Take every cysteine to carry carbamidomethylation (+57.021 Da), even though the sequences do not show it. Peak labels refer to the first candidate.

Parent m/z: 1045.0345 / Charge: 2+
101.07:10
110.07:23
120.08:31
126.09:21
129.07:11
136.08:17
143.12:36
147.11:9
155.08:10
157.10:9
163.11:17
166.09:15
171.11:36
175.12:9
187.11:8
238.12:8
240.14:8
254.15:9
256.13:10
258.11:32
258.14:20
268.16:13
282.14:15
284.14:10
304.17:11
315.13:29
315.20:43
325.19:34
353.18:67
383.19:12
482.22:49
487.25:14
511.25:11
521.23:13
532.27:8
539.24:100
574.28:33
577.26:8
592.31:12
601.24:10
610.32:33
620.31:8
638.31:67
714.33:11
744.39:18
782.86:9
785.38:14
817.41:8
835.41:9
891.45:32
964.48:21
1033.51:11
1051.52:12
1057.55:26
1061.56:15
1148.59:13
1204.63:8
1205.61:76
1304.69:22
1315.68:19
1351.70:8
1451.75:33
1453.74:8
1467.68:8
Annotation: 539.24 b6 | 1205.61 y12 | 353.18 b4 | 638.31 b7 | 482.22 b5 | 315.20 y3 | 143.12 immonium K(ac) | 171.11 internal-LG | 325.19 a4 | 610.32 a7 | 574.28 y6 | 1451.75 y14 | 258.11 internal-GAE | 120.08 immonium F | 315.13 internal-GAEG | 1304.69 y13 | 126.09 immonium K(ac)-17 | 258.14 internal-K[+42.0106]S | 744.39 y7 | 282.14 b3 | 1061.56 y10 | 785.38 b8 | 487.25 y5 | 1148.59 y11 | 511.25 a6 | 129.07 internal-GA | 304.17 internal-GVF | 101.07 immonium Q | 157.10 internal-GV | 147.11 y1 | 254.15 a3 | 620.31 b7-18 | 240.14 internal-K[+42.0106]S-18
Sequence: [-17.0265]-QLGAEGVFVGSGIFK[+42.0106]SGDPAK (99%)
Modifications: cyclisation to pyroglutamate on the N-terminus and acetylation on K15 | Elemental formula: C95H145N23O30 | Precursor mass error: +0.8 ppm | Bond coverage: 14 of 20 | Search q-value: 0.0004 | From protein: Pyridoxal 5'-phosphate synthase subunit PdxS (pdxS, Q9L286) | Observed mass: 2088.054 Da | Order not fixed by the main ion series: Q1-G3, G12-F14, G17-D18, P19-A20

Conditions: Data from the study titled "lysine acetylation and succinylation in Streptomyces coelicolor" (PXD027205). Origin (species): Streptomyces coelicolor. Experimental condition: strain: M145; material: mycelium cells; medium: TSB with 50 mM glucose; time: log phase, 2 days. The proteins underwent trypsin digestion. Tandem mass spectra were obtained on Q Exactive HF-X by means of HCD fragmentation.